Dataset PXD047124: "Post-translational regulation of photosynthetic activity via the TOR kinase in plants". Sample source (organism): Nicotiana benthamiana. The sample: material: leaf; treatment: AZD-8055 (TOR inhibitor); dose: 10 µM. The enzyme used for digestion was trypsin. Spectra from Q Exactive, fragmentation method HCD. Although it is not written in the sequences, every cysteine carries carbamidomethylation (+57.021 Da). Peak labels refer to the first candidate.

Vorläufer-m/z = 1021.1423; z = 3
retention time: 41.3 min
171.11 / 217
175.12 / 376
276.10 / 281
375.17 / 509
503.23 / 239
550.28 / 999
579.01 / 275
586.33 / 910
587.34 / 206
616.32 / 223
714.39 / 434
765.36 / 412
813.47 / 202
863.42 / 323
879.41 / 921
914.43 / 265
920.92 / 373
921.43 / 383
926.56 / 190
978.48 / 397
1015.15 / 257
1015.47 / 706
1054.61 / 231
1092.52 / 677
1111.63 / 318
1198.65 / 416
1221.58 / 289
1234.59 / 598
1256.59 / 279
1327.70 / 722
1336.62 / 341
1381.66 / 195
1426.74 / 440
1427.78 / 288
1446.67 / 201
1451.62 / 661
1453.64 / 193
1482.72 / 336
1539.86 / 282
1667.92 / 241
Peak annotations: 175.12 y1, 550.28 y4, 765.36 y6, 879.41 y7, 978.48 y8, 1092.52 y9, 1221.58 y10, 1336.62 y11, 1451.62 y12, 914.43 y15(2+), 171.11 b2, 1234.59 b11, 1381.66 b12, 1482.72 b13, 863.42 b15(2+), 920.92 b16(2+), 1256.59 b22(2+), 1015.15 parent-18(3+), 1015.47 parent-17(3+)
Proposed peptides:
1. AVYECLRGGLDFTKDDENVNSQPFMR, very high, 99%
PTMs: only the fixed ones
Molecular formula: C131H201N37O44S2
Calculated monoisotopic mass: 3060.4070 Da
Precursor mass error: -0.6 ppm
Intensity explained: 55%
Order taken from the database: A1-V2, Y3-D11, S21-Q22, P23-M25